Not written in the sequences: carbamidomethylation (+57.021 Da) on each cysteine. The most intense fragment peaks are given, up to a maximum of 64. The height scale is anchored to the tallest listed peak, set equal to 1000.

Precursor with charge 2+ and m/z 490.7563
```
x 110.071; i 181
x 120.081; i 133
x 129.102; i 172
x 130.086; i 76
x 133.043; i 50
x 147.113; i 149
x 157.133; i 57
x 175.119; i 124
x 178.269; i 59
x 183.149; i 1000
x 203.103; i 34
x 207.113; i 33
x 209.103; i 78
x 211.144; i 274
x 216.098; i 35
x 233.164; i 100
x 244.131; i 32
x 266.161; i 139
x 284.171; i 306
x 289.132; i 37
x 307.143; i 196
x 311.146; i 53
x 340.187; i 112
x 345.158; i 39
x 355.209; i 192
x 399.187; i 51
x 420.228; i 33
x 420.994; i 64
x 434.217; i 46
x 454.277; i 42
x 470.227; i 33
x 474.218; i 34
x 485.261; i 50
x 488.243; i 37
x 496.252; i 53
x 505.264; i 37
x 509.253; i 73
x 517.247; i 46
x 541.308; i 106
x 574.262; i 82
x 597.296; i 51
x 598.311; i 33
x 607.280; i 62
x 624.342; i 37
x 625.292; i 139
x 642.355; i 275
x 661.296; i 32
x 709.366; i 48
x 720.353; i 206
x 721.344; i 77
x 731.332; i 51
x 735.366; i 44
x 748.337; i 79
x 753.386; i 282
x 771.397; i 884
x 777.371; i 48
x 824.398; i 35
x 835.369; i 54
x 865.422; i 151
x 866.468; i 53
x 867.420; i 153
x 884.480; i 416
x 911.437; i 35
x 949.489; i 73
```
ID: IFSQDKDK
Estimated probability: 90%
Other contenders: none
PTMs: none
Molecular formula: C43H69N11O15
Calculated monoisotopic mass: 979.4975 Da
Explained intensity: 14%
Protein: VOC domain-containing protein (g.31381, A0A1B6G0D8)
Observed mass: 979.498 Da
Order not fixed by the main ion series: S3-Q4, D5-D7
Assignments:
ion	m/z
immonium F	120.081
y1-H2O	129.102
y1-NH3	130.086
y1	147.113
a2	233.164
y2-H2O	244.131
y7^2	434.217
y4	505.264
y6	720.353
y7	867.420
Apparently also in the isolation window: ASDSITSSSK (2+, m/z 491.74): b5 474.218, y5 509.253, y8 824.398, y9 911.437

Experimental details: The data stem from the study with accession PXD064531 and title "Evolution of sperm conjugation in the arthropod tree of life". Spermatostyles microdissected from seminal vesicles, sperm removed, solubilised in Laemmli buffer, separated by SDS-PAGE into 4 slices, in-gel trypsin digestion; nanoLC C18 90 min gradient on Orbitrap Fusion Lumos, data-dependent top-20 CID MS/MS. The sample: organism: Cuerna striata; material: spermatostyles (pooled from several males); extract: SDS-PAGE gel slice, in-gel tryptic digest; fraction: gel slice 2. Proteolysis was carried out with trypsin. MS/MS acquired on Orbitrap Fusion Lumos.